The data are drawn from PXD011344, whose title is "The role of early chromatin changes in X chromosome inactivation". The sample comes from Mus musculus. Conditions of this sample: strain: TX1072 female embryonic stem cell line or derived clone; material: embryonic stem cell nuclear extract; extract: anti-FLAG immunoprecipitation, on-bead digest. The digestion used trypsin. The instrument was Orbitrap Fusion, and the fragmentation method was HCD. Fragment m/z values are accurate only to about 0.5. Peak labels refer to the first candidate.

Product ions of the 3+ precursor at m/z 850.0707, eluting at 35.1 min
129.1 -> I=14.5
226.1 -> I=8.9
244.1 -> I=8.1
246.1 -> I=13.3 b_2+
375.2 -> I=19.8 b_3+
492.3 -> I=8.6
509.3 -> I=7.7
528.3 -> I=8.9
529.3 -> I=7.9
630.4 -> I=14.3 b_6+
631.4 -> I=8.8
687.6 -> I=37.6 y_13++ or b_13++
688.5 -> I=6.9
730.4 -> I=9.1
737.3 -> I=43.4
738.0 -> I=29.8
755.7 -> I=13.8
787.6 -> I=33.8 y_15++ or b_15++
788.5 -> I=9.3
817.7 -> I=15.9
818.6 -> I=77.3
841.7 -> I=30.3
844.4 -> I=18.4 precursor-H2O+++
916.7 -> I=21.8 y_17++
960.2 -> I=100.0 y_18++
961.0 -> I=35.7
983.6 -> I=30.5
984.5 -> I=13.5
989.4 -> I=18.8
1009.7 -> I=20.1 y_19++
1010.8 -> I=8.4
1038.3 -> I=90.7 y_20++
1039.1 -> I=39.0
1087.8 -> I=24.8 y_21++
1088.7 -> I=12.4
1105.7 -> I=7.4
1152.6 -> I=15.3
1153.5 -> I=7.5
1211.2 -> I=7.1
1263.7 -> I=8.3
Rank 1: MNEVGVSEEAEPTPCGPPRPAQPR
ID confidence: 90%
Molecular formula: C106H170N32O37S2
Calculated monoisotopic mass: 2547.1846 Da
Precursor error: +2.2 ppm
Matched intensity: 43%
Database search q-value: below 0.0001
Residues the ladder does not order: M1-N2, E8-R24